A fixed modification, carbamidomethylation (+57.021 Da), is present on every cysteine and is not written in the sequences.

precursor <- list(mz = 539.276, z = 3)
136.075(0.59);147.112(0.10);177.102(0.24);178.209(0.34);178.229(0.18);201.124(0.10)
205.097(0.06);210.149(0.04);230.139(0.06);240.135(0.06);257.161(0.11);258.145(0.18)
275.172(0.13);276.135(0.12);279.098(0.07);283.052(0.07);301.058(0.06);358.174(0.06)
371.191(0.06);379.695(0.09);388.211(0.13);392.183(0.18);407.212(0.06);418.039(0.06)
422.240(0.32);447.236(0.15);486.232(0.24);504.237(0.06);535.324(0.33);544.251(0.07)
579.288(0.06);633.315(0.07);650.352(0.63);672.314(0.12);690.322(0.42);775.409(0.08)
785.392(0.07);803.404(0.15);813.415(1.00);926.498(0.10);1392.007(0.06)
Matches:
1. GFK[GG]DQIYDIFQK (99%)
PTMs: a diglycine remnant of ubiquitin on K3 | Source protein: Eukaryotic initiation factor 4A-I (EIF4A1, P60842) | Observed mass: 1614.806 Da | Stretches of unproven order: G1-F2, D4-Q5
Matched peaks: 147.112 [y1]; 275.172 [y2]; 422.240 [y3]; 535.324 [y4]; 650.352 [y5]; 813.415 [y6]; 407.212 [y6^2]; 926.498 [y7]; 205.097 [b2]; 447.236 [b3]; 690.322 [b5]; 803.404 [b6]; 257.161 [y2-H2O]; 258.145 [y2-NH3]; 544.251 [b4-H2O]; 672.314 [b5-H2O]; 785.392 [b6-H2O]; 177.102 [a2]; 775.409 [a6]; 276.135 [int. FQ]; 279.098 [int. YD]; 358.174 [int. K[GG]D]; 392.183 [int. IYD]; 486.232 [int. K[GG]DQ]; 136.075 [immonium Y]

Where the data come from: This sample is of Homo sapiens origin. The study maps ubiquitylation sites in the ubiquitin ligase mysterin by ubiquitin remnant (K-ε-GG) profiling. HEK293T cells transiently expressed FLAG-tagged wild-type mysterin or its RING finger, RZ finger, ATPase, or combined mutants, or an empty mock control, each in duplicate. Conditions of this sample: strain: HEK293T; material: cells; genotype: mysterin RING finger and RZ finger mutant (H4014N/H4509A) overexpression; extract: K-ε-GG ubiquitin remnant peptide enrichment. Protease: trypsin. The spectra come from Orbitrap Fusion Lumos, and fragmentation was by HCD.